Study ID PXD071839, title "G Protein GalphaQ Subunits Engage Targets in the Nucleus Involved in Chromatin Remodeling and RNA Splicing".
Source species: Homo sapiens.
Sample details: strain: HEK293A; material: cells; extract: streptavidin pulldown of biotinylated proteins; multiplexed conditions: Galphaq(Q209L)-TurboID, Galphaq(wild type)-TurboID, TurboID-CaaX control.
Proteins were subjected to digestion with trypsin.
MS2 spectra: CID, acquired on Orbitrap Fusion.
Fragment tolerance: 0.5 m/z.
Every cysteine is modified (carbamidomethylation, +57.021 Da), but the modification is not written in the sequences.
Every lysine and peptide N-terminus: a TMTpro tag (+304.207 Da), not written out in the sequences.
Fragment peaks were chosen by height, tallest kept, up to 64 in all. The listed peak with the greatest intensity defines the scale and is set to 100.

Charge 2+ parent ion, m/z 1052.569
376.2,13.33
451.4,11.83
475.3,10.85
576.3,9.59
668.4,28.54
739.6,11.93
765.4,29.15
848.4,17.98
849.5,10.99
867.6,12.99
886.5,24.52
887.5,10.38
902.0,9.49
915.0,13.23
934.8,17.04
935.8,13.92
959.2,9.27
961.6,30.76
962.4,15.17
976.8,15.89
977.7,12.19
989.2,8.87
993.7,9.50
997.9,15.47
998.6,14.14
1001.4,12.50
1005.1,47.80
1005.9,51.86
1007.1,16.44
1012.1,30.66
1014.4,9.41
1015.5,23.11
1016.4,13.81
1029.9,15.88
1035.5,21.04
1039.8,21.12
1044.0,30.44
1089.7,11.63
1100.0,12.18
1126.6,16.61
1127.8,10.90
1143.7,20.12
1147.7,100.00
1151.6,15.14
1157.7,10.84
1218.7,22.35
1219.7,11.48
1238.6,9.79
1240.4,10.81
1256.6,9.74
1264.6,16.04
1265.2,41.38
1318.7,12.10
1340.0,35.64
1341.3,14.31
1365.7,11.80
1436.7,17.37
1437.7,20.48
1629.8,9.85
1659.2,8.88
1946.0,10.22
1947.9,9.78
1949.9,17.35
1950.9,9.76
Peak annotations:
mz,ion
451.4,y1
668.4,y3
739.6,y4
886.5,y5
1015.5,y6
1143.7,y7
1256.6,y8
1629.8,y12
376.2,b1
475.3,b2
576.3,b3
848.4,b6
961.6,b7
1089.7,b8
1218.7,b9
1365.7,b10
1436.7,b11
1126.6,y7-NH3
1238.6,y8-H2O
1044.0,precursor-H2O 2+
849.5,b6 isotope
887.5,y5 isotope
962.4,b7 isotope
1016.4,y6 isotope
1219.7,b9 isotope
First choice: AVTSANIQEFAGCK, probability 0.99
Mods: only the fixed ones
Chemical formula: C79[13C]14H152N20[15N]4O28S
Explained intensity: 35%
Bonds covered: 10 of 13
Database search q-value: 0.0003
From protein: Receptor tyrosine-protein kinase erbB-2 (ERBB2, P04626)
Protein positions: 355-368
Protein's organism: Homo sapiens
Order not fixed by the main ion series: S4-N6, G12-C13